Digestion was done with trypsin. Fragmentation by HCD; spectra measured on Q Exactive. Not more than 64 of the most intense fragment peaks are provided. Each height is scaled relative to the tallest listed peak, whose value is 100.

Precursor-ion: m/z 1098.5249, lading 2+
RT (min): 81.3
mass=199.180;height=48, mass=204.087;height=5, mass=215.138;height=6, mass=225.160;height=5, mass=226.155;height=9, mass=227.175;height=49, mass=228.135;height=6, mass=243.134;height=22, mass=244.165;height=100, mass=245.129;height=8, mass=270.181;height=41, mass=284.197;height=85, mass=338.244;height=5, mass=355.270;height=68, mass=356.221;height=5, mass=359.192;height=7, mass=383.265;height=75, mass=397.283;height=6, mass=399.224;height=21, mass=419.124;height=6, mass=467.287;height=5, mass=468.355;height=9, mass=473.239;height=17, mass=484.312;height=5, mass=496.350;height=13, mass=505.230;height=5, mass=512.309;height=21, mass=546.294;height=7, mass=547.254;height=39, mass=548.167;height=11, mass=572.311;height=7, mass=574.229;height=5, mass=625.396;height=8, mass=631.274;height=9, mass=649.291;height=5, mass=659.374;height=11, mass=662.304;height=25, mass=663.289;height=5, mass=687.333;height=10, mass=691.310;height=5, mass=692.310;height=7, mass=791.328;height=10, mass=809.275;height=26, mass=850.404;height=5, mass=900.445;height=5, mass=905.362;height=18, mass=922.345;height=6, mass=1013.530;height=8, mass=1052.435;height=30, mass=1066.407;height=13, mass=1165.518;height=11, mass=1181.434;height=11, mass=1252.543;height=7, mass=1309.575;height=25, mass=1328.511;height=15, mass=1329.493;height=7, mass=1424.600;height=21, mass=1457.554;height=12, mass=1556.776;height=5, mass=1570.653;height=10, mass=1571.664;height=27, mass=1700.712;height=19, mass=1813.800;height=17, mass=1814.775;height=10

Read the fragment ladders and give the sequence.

The precursor, m/z 1098.5249 with charge state 2+, has neutral mass 2195.035 Da.

y series, C-terminal residue first, counted from water plus a proton (19.018):
y2 244.165: +225.147 = possibly K + P
y3 359.192: +115.027 = D
y5 547.254: +188.062 = possibly G + M, or S + T
y7 791.328: +244.074 = possibly D + E, or M(+15.99) + P
y8 905.362: +114.034 = N
y9 1052.435: +147.073 = F
y10 1165.518: +113.083 = L/I
y11 1252.543: +87.025 = S
y12 1309.575: +57.032 = G
y13 1424.600: +115.025 = D
y14 1571.664: +147.064 = F
y15 1700.712: +129.048 = E
y16 1813.800: +113.088 = L/I
Gap between the last y ion and the whole peptide (MH+): 382.24 = an unresolved gap

b series | from N-terminus | start H+ (1.007):
b2 227.175: +226.168 = a gap consistent with L/I + L/I
b3 284.197: +57.022 = G
b4 383.265: +99.068 = V
b5 496.350: +113.085 = L/I
b6 625.396: +129.046 = E

What the steps support is (226.168 Da)GVLEFDGSLFN(244.074 Da)(188.062 Da)D(225.147 Da); they leave the rest open. L = Leu or Ile.

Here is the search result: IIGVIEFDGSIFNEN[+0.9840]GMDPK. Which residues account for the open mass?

The gap of 226.168 is II, calculated 226.168.
The gap of 244.074 is EN[+0.9840], calculated 244.070.
The gap of 188.062 is GM, calculated 188.062.
The gap of 225.147 is PK, calculated 225.148.
The whole peptide comes to 2195.046 Da, against 2195.035 measured.

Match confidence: high
Fragment annotation: 244.165 y2+ | 359.192 y3+ | 547.254 y5+ | 791.328 y7+ | 905.362 y8+ | 1052.435 y9+ | 1165.518 y10+ | 1252.543 y11+ | 1309.575 y12+ | 1424.600 y13+ | 1571.664 y14+ | 1700.712 y15+ | 1813.800 y16+ | 227.175 b2+ | 284.197 b3+ | 383.265 b4+ | 496.350 b5+ | 625.396 b6+ | 226.155 y2-H2O+ | 1013.530 b10-H2O+ | 199.180 a2+ | 355.270 a4+ | 468.355 a5+ | 215.138 internal-IE-CO | 243.134 internal-IE | 270.181 internal-IGV | 399.224 internal-GVIE | 419.124 internal-N[+0.9840]GMD | 505.230 internal-IEFD